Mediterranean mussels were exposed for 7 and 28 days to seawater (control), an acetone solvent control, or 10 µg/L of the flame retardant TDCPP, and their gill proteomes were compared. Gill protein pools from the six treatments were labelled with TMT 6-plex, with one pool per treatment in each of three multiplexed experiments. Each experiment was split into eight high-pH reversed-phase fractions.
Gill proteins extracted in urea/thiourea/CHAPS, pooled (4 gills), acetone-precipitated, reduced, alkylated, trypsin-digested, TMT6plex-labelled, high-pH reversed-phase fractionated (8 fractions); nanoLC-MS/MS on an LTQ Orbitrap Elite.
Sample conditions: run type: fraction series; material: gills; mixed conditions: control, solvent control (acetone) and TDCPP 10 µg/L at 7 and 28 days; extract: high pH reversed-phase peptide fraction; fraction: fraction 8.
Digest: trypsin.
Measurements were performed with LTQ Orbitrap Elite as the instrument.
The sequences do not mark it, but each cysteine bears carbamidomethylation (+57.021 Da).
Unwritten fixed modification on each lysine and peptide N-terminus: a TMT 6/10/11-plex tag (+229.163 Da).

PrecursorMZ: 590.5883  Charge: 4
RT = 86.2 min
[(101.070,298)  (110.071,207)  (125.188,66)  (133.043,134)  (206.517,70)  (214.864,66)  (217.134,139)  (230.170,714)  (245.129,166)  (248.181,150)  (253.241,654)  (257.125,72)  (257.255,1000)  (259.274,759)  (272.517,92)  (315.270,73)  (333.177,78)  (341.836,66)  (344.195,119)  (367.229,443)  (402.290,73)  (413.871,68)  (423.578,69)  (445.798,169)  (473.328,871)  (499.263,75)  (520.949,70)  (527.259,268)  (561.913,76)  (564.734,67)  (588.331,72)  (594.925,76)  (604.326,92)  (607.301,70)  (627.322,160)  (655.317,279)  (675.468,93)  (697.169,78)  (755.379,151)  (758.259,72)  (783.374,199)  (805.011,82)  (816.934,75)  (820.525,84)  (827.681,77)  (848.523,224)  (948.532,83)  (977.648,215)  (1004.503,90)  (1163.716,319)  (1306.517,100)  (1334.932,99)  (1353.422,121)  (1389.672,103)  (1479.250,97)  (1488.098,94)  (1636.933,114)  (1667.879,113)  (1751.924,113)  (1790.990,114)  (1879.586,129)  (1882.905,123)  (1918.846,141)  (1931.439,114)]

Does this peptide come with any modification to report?
No modifications to list.

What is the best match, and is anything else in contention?
HCQQQQPFVFKPK (confidence 0.99)

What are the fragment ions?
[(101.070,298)[imm Q]  (110.071,207)[imm H]  (125.188,66)[?]  (133.043,134)[imm C(cam)]  (206.517,70)[?]  (214.864,66)[?]  (217.134,139)[?]  (230.170,714)[whole tag]  (245.129,166)[?]  (248.181,150)[?]  (253.241,654)[?]  (257.125,72)[?]  (257.255,1000)[?]  (259.274,759)[?]  (272.517,92)[?]  (315.270,73)[?]  (333.177,78)[?]  (341.836,66)[?]  (344.195,119)[int. PFV]  (367.229,443)[b(1)]  (402.290,73)[?]  (413.871,68)[?]  (423.578,69)[?]  (445.798,169)[?]  (473.328,871)[y(2)]  (499.263,75)[a(2)]  (520.949,70)[?]  (527.259,268)[b(2)]  (561.913,76)[?]  (564.734,67)[?]  (588.331,72)[?]  (594.925,76)[?]  (604.326,92)[?]  (607.301,70)[?]  (627.322,160)[a(3)]  (655.317,279)[b(3)]  (675.468,93)[?]  (697.169,78)[?]  (755.379,151)[a(4)]  (758.259,72)[?]  (783.374,199)[b(4)]  (805.011,82)[?]  (816.934,75)[?]  (820.525,84)[?]  (827.681,77)[?]  (848.523,224)[int. PFVFK]  (948.532,83)[?]  (977.648,215)[y(4)]  (1004.503,90)[?]  (1163.716,319)[?]  (1306.517,100)[?]  (1334.932,99)[?]  (1353.422,121)[?]  (1389.672,103)[?]  (1479.250,97)[?]  (1488.098,94)[?]  (1636.933,114)[?]  (1667.879,113)[?]  (1751.924,113)[?]  (1790.990,114)[?]  (1879.586,129)[?]  (1882.905,123)[?]  (1918.846,141)[?]  (1931.439,114)[?]]